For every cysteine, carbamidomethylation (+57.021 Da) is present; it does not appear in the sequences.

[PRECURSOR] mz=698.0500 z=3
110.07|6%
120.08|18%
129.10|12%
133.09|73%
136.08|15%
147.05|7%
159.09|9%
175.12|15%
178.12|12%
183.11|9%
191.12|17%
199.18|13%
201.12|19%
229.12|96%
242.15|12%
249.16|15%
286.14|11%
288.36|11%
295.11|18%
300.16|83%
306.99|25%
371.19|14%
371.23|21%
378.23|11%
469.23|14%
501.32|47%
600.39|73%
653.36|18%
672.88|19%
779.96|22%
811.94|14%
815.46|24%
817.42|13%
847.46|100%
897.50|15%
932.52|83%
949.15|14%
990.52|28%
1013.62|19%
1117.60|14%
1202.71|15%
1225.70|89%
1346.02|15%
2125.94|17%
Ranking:
1. LDAVALM[Oxidation]HPDGSAVVVVLNR, 90%
Source protein: Lysosomal acid glucosylceramidase (GBA1, P04062) | Location: 483-502 | Measured neutral mass: 2091.128 Da
Fragment annotation:
110.07|6% Imm-H
120.08|18% unknown
129.10|12% unknown
133.09|73% unknown
136.08|15% unknown
147.05|7% unknown
159.09|9% unknown
175.12|15% y1
178.12|12% unknown
183.11|9% unknown
191.12|17% unknown
199.18|13% unknown
201.12|19% a2
229.12|96% b2
242.15|12% unknown
249.16|15% unknown
286.14|11% DAV internal
288.36|11% unknown
295.11|18% unknown
300.16|83% b3
306.99|25% unknown
371.19|14% unknown
371.23|21% unknown
378.23|11% unknown
469.23|14% ALM[Oxidation]H internal
501.32|47% y4
600.39|73% y5
653.36|18% unknown
672.88|19% y13-H2O++
779.96|22% unknown
811.94|14% y15++
815.46|24% y16-CH4SO++
817.42|13% unknown
847.46|100% y16++
897.50|15% unknown
932.52|83% y18++
949.15|14% unknown
990.52|28% unknown
1013.62|19% y10
1117.60|14% unknown
1202.71|15% unknown
1225.70|89% y12
1346.02|15% unknown
2125.94|17% unknown

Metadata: In terms of species, the sample is from Homo sapiens. How were the ions fragmented? By HCD.